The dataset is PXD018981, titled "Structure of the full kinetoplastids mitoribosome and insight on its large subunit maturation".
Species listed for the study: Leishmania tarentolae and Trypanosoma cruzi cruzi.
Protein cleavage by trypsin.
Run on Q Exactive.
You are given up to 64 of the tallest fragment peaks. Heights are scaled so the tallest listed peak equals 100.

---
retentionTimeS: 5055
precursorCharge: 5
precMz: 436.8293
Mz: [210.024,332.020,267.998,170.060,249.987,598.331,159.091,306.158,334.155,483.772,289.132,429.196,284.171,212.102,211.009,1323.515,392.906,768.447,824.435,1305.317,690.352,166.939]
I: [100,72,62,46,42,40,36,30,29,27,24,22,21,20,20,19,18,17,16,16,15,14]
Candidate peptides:
1. WFIQPGHHPNPTGLTNVHK (fairly confident)
Elemental formula: C101H146N30O25; Theoretical neutral mass: 2179.1075 Da; Share of listed intensity explained: 29%; Backbone bonds with an ion: 4 of 18
Peak annotations:
284.171 → y2
598.331 → y5
483.772 → y9 2+
334.155 → b2
306.158 → a2
429.196 → internal PGHH
159.091 → imm. W